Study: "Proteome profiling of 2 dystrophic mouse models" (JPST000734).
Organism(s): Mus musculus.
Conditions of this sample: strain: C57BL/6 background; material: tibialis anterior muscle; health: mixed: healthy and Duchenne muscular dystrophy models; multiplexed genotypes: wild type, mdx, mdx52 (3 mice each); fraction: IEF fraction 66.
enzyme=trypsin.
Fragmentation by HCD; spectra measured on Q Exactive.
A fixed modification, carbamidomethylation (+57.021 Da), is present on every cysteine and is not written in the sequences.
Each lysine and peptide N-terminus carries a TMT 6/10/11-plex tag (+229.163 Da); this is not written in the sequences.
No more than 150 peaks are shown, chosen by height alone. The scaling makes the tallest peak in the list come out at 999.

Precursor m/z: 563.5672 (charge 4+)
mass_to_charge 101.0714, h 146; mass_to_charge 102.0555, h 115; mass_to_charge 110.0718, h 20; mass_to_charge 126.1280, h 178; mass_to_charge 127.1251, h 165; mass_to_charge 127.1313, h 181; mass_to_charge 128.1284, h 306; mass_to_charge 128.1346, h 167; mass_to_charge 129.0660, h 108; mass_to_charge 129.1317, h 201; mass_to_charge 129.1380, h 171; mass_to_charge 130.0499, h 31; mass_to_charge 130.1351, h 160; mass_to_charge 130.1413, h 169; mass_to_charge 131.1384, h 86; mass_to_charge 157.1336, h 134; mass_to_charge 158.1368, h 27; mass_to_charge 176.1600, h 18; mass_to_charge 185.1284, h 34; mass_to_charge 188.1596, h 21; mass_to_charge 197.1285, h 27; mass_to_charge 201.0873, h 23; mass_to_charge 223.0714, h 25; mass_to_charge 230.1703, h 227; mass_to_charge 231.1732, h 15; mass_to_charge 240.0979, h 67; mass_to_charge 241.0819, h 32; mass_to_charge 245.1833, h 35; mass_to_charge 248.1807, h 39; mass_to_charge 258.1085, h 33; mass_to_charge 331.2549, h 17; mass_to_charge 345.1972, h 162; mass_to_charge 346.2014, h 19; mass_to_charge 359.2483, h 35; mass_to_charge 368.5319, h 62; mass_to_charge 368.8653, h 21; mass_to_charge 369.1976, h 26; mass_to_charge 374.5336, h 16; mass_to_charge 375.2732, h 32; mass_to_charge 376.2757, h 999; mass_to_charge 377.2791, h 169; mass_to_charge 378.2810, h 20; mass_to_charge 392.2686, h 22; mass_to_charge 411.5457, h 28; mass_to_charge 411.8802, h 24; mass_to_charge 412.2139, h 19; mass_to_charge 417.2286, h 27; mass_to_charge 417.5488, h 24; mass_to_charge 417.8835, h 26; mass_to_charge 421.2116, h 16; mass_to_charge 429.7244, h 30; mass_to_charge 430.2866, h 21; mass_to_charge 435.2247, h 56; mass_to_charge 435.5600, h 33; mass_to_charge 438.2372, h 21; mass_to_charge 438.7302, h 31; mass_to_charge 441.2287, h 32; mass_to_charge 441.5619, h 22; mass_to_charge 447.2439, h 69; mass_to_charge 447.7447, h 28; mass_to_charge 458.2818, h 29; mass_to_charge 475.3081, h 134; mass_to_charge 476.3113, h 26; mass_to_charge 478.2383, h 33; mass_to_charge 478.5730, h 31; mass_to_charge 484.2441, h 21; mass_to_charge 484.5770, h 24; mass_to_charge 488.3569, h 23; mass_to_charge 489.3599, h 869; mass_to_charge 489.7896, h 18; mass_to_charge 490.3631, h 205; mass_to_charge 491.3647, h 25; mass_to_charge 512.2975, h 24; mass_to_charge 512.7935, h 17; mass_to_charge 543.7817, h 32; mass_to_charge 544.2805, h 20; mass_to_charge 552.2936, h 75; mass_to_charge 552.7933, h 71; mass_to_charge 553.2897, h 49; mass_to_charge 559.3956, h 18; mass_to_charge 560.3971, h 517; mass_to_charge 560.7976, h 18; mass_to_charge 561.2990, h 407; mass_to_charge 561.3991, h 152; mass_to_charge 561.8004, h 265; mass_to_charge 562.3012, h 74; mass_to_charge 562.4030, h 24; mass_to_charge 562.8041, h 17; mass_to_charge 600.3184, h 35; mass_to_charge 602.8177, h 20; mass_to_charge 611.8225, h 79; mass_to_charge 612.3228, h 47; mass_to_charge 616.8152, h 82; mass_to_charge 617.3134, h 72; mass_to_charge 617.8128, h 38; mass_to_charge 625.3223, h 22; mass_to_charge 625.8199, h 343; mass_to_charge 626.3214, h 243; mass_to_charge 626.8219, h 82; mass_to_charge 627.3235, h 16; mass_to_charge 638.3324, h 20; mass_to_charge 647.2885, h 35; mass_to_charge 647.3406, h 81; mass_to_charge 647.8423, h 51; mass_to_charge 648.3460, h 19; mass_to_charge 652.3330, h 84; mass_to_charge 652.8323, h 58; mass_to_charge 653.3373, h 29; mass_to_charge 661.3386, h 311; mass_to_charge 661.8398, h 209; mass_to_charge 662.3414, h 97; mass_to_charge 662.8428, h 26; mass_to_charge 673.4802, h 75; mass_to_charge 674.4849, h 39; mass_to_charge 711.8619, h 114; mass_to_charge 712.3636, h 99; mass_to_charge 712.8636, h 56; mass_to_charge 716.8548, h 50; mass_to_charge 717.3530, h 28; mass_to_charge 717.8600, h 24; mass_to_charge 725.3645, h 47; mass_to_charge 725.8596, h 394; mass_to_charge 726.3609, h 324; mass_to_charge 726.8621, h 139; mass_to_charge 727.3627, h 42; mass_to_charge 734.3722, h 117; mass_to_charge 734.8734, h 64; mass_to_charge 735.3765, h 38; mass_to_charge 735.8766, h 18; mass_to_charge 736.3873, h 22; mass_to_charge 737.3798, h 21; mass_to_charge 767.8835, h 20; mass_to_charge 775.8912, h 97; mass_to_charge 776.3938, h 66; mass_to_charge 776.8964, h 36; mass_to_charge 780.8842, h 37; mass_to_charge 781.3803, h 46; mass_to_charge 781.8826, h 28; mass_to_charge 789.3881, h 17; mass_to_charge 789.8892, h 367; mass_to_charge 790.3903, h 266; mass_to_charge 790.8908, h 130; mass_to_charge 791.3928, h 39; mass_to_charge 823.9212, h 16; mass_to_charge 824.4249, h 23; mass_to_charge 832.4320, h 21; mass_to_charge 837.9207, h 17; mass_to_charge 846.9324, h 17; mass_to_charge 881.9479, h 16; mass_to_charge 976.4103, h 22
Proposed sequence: not identified